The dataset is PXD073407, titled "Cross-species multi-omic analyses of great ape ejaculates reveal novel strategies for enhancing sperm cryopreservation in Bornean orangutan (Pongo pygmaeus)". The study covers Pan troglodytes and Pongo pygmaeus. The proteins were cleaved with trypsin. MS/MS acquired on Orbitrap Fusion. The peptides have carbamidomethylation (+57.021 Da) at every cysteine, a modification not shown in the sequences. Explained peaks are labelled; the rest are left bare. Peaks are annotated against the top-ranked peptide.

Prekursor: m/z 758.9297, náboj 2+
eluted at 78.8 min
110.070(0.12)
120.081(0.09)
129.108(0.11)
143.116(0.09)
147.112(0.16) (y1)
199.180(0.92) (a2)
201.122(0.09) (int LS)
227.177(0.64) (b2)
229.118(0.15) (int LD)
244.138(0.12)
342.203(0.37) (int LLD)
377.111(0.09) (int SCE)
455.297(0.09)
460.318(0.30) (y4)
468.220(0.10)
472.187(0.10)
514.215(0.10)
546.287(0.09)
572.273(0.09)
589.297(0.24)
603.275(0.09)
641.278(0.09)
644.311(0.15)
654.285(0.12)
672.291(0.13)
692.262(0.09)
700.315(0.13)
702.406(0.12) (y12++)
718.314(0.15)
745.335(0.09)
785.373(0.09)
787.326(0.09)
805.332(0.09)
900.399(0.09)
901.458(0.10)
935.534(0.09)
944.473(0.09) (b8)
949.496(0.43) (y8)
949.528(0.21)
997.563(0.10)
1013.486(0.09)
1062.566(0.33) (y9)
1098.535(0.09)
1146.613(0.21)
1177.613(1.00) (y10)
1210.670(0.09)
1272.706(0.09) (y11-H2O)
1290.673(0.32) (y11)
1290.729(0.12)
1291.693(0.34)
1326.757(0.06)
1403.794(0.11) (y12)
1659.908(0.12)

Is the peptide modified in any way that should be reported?
No.

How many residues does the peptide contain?
13 residues long.

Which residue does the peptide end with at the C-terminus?
The residue is lysine (K).

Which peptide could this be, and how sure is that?
LLLDLSCEISLLK - near certain

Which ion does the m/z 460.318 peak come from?
It is y4 at m/z 460.318: the last 4 residues (SLLK), charge 1+.

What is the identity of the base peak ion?
The m/z 1177.613 peak is y10, meaning the last 10 residues (DLSCEISLLK), charge 1+.

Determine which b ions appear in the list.
b2 and b8.